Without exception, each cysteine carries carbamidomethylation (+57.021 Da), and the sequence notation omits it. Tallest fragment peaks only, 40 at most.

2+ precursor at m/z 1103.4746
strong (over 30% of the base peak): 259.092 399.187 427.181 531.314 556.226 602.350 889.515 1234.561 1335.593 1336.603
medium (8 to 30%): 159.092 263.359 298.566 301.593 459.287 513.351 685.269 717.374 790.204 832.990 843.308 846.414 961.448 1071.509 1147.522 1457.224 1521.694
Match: (-17.03)-QTDVEEWTSWDEDAPTSVK, probability 99%
Theoretical neutral mass: 2204.9386 Da; Error: -1.8 ppm; Matched intensity: 77%; Backbone bonds with an ion: 11 of 18; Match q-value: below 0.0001; Protein: Receptor-binding cancer antigen expressed on SiSo cells (EBAG9, O00559); Location: 54-72; Species: Homo sapiens; Measured neutral mass: 2204.935 Da; Order not shown by the fragments: Q1-V4, P15-K19
Labelled peaks: 531.314 is y5+ | 602.350 is y6+ | 717.374 is y7+ | 846.414 is y8+ | 961.448 is y9+ | 1147.522 is y10+ | 1234.561 is y11+ | 1335.593 is y12+ | 1521.694 is y13+ | 427.181 is b4+ | 556.226 is b5+ | 685.269 is b6+ | 399.187 is a4+ | 259.092 is internal-EE | 159.092 is imm W | 1336.603 is y12+ M+1

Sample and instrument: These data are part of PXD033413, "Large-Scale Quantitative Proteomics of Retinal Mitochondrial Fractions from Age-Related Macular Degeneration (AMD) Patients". Organism(s): Homo sapiens. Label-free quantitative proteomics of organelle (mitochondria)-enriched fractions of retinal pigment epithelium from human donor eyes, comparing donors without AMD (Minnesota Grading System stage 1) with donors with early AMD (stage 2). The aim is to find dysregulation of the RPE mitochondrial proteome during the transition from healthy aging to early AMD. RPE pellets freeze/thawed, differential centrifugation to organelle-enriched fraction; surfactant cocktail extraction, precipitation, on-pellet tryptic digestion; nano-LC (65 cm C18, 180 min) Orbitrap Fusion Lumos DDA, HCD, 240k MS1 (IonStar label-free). Digestion was done with trypsin. Recorded on Orbitrap Fusion Lumos.